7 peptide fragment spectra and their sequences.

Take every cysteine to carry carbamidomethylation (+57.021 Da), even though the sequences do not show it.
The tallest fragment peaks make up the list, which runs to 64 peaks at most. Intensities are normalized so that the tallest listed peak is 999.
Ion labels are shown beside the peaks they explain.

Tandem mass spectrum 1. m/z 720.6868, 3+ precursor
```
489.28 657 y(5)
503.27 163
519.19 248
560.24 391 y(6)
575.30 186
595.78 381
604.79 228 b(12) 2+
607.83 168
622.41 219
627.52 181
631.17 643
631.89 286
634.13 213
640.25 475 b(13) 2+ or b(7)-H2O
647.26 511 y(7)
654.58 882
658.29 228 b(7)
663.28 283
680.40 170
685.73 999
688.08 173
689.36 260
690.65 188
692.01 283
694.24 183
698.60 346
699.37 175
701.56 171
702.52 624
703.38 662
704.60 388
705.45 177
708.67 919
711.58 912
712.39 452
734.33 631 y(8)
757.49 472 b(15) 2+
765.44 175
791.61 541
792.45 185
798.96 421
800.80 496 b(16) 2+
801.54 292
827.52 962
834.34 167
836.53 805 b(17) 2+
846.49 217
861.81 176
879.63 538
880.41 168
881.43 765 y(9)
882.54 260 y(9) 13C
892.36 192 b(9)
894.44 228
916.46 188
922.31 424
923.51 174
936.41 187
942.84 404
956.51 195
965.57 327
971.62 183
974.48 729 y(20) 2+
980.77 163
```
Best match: LVTADGTYATQSAFSSAPSSAK (fairly confident, 90%)
Molecular formula: C93H146N24O35; Theoretical neutral mass: 2159.0382 Da

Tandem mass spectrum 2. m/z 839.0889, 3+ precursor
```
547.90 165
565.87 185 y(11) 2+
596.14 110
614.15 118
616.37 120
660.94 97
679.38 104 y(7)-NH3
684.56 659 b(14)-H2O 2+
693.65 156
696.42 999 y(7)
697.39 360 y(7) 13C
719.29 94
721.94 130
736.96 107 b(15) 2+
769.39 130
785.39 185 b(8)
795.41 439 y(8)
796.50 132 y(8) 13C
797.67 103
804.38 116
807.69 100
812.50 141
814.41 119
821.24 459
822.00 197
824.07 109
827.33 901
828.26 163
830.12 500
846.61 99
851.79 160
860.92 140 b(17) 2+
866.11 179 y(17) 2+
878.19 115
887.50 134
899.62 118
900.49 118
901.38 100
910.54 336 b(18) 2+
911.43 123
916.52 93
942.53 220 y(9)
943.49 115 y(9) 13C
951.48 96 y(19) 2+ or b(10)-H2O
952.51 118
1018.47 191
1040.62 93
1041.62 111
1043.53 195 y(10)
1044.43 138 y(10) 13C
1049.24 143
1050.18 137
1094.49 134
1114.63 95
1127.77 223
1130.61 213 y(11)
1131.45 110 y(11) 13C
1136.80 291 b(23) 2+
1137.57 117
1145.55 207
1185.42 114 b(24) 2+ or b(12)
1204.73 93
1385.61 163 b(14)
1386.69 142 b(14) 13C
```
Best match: LTWGGVGNPSSETVSTM[Oxidation]VPLNGAPK (fairly confident, 90%)
Molecular formula: C109H175N29O37S; Theoretical neutral mass: 2514.2424 Da

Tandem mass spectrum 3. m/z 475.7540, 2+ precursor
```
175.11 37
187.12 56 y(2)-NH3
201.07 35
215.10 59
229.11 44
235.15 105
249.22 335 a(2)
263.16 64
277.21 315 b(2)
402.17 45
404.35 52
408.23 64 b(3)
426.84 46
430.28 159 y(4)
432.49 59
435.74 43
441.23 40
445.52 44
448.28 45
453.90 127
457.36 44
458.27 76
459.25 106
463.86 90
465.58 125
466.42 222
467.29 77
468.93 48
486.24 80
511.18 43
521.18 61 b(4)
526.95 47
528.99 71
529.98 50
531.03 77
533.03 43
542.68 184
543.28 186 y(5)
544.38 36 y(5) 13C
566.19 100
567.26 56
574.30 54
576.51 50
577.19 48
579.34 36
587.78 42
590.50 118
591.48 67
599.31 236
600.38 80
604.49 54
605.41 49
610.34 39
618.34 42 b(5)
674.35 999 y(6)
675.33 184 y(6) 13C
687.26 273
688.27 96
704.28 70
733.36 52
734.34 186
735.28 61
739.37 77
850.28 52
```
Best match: LYMLPEGK (fairly confident, 95%)
Molecular formula: C44H71N9O12S; Theoretical neutral mass: 949.4943 Da; Taxon: Magallana gigas

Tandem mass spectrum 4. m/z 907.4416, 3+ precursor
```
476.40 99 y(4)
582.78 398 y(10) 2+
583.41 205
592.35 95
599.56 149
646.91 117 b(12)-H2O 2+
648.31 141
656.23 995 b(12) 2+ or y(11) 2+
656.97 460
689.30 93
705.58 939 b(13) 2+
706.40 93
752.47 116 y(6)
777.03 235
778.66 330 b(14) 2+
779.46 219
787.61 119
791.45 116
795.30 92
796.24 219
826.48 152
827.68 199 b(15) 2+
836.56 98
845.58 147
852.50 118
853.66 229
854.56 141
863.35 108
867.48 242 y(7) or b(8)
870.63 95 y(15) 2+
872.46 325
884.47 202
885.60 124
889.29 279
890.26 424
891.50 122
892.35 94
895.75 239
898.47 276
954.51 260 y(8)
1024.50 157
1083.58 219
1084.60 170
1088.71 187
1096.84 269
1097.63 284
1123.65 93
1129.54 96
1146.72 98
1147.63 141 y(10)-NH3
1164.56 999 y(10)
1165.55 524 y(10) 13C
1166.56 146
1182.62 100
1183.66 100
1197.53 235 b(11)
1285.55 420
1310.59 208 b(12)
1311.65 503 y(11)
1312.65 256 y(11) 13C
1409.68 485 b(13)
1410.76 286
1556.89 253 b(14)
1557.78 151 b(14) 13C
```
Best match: ILPDNNEANTDLVFPISDFESQNK (fairly confident, 90%)
Molecular formula: C119H182N30O43; Theoretical neutral mass: 2719.2977 Da

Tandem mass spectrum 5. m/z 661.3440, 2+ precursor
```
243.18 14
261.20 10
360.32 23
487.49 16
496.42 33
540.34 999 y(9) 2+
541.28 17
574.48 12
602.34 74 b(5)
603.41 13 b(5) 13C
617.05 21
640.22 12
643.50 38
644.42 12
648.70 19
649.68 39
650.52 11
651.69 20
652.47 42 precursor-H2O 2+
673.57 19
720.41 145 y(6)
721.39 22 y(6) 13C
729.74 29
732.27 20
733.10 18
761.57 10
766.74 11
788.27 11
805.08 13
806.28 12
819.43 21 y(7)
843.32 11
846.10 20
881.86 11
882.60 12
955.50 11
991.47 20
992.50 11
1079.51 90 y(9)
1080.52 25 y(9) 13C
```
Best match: IEPYVPDFSVR (fairly confident, 90%)
Molecular formula: C62H92N14O18; Theoretical neutral mass: 1320.6714 Da

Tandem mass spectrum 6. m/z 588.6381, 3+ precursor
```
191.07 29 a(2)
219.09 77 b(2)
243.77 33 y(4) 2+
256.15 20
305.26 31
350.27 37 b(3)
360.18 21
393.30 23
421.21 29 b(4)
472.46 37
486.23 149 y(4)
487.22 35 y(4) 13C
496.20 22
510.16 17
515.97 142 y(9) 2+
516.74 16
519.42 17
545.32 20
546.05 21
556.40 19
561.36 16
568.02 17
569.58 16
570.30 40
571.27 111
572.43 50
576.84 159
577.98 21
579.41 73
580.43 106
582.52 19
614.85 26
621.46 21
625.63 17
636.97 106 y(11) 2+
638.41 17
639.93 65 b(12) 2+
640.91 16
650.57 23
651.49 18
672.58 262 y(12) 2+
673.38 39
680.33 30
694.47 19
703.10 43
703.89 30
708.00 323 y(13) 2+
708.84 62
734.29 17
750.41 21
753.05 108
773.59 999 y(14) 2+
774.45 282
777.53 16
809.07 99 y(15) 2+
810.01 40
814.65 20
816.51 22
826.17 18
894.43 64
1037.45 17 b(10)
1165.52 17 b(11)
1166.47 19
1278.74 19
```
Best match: FAMAAELSSEKIPVDR (confident, 99%)
Molecular formula: C77H126N20O25S; Theoretical neutral mass: 1762.8924 Da; Taxon: Magallana gigas

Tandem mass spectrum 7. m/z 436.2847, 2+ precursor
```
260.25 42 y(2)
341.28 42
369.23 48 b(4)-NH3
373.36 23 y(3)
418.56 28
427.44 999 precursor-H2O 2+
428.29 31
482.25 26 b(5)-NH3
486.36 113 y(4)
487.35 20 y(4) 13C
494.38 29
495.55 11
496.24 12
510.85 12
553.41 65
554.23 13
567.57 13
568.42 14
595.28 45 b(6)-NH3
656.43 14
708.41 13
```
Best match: QSGILIIK (confident, 99%)
Molecular formula: C40H74N10O11; Theoretical neutral mass: 870.5539 Da

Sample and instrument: Sampled organism(s): Magallana gigas. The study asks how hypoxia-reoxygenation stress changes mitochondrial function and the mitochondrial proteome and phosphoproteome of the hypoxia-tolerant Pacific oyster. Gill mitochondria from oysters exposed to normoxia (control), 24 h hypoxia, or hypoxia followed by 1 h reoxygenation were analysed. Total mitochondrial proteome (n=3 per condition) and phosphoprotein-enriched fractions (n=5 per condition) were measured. Digest: trypsin. Fragment masses are of low resolution, good to about 0.5 m/z.